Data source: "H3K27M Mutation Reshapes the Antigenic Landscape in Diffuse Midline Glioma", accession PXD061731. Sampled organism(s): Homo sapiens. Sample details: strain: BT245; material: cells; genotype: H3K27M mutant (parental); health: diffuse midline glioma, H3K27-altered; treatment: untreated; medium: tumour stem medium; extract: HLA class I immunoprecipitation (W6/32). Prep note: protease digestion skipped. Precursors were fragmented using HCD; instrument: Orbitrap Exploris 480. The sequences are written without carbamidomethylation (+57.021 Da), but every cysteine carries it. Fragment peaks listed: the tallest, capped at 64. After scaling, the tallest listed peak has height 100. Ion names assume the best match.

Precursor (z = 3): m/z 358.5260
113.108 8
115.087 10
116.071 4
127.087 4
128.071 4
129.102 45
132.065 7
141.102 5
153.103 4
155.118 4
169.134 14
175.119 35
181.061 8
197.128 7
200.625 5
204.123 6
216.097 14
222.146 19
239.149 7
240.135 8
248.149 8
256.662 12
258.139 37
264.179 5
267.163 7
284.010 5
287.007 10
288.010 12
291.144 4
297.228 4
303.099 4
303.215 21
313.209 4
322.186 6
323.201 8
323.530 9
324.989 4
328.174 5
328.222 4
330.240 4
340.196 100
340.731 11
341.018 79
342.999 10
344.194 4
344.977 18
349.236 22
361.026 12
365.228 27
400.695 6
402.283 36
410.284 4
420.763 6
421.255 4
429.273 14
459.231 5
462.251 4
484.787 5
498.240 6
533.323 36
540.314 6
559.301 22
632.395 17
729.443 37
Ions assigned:
175.119: y1
200.625: b3²⁺
258.139: b4²⁺
400.695: b7²⁺
459.231: y8²⁺
462.251: y4
498.240: b4-NH3
559.301: y5
Interpretation: RSRDPGMVR [0.90]
Modifications: none | Formula: C42H76N18O13S | Theoretical neutral mass: 1072.5560 Da | Share of listed intensity explained: 14% | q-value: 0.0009 | Protein: DNA replication licensing factor MCM7 (MCM7, P33993) | Residues whose order the peaks leave open: S2-R3, G6-M7
Probably co-isolated: SQKPVMVKR (3+), giving b2 216.097, y2 303.215, b3 344.194, y3 402.283, y4 533.323, b5 540.314, y5 632.395, y6 729.443